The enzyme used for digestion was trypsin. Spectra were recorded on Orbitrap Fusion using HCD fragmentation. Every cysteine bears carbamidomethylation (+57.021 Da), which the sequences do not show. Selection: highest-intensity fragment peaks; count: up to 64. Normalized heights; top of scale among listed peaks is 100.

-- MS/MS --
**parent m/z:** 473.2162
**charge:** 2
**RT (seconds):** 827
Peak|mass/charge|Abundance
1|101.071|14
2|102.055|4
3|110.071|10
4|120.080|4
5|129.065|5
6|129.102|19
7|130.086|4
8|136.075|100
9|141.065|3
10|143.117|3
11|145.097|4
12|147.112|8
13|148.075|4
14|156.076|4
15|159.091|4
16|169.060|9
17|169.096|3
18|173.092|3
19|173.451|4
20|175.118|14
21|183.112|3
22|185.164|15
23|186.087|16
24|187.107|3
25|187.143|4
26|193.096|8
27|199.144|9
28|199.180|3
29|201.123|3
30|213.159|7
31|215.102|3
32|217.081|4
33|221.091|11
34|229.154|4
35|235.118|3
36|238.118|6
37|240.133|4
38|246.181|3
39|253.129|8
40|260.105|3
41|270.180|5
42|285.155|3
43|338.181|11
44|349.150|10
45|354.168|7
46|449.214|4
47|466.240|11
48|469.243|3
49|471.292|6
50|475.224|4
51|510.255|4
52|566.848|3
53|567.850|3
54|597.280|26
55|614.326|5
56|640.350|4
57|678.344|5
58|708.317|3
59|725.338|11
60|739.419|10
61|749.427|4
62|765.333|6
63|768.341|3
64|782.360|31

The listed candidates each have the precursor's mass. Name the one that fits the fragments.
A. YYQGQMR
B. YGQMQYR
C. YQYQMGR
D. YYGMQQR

YGQMQYR (B).

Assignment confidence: 0.99
Peak annotations: immonium Q = 101.071, immonium Y = 136.075, y1 = 175.118, int. GQ = 186.087, a2 = 193.096, b2 = 221.091, int. QM = 260.105, y2 = 338.181, b3 = 349.150, y3-NH3 = 449.214, y3 = 466.240, y4 = 597.280, y5-NH3 = 708.317, y5 = 725.338, y6-NH3 = 765.333, y6 = 782.360